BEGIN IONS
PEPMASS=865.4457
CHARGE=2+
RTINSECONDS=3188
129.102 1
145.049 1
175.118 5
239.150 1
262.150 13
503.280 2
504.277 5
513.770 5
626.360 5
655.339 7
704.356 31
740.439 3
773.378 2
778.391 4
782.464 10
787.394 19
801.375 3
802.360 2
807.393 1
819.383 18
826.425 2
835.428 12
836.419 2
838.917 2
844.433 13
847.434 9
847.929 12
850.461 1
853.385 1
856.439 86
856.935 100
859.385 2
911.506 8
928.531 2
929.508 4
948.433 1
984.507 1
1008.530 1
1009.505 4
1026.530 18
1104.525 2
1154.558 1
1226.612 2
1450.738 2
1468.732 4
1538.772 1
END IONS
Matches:
  VRQLEREN[Deamidated]AELESR - 99%
Elemental formula: C70H120N24O27; Monoisotopic mass: 1728.8755 Da; Mass error: +0.8 ppm; Explained intensity: 77%; Cleavages seen: 7 of 13; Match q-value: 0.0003; From protein: Keratin, type I cuticular Ha6 (KRT36, O76013); Position in protein: 111-124; Stretches of unproven order: V1-E5, A9-E10, L11-E12
Peak assignments:
175.118 → y1
262.150 → y2
504.277 → y4
704.356 → y6
819.383 → y7
948.433 → y8
1104.525 → y9
626.360 → b5
782.464 → b6
911.506 → b7
1026.530 → b8
513.770 → b8++
1226.612 → b10
1468.732 → b12
778.391 → b13++
801.375 → y7-H2O
802.360 → y7-NH3
807.393 → y13-NH3++
239.150 → b2-NH3
1008.530 → b8-H2O
1009.505 → b8-NH3
1450.738 → b12-H2O
856.439 → p-H2O++
856.935 → p-NH3++

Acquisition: The study's record names Homo sapiens and Mus musculus. Digestion of the proteins employed trypsin. Measured on Q Exactive.